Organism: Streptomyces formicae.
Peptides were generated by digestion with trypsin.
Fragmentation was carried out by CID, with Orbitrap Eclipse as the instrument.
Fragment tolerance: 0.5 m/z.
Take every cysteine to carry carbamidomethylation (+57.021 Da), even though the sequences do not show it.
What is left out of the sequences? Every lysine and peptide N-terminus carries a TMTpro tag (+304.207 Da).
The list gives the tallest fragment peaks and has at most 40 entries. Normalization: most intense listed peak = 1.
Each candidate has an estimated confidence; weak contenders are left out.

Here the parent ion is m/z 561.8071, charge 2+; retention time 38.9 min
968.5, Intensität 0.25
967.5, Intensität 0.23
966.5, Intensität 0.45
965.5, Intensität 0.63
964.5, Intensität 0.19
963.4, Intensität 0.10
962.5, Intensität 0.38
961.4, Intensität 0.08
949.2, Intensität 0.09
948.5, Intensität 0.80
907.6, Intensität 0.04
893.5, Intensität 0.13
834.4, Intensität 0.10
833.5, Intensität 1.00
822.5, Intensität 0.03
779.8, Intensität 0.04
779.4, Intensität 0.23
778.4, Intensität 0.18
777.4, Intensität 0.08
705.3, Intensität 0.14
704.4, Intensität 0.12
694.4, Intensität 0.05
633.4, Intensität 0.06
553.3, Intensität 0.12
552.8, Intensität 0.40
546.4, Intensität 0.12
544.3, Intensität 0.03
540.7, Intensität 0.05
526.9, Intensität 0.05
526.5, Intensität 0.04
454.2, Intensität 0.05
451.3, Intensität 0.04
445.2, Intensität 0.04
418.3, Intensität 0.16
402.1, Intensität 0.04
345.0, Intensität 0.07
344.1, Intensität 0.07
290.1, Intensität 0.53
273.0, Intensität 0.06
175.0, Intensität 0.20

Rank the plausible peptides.
LQSAEDR
Assignment confidence: very high

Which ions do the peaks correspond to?
175.0 y(1) | 273.0 y(2)-NH3 | 290.1 y(2) | 344.1 y(6)-H2O^2 | 402.1 y(3)-NH3 | 418.3 b(1) | 546.4 b(2) | 552.8 precursor-H2O^2 | 633.4 b(3) | 704.4 b(4) | 705.3 y(6) | 833.5 b(5) | 834.4 b(5)+i | 948.5 b(6)

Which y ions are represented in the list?
y1, y2 and y6.

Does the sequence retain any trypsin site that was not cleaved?
None present.

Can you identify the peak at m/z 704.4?
The ion b(4) accounts for m/z 704.4: the first 4 residues (LQSA), charge 1+.

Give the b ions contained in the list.
b1, b2, b3, b4, b5 and b6.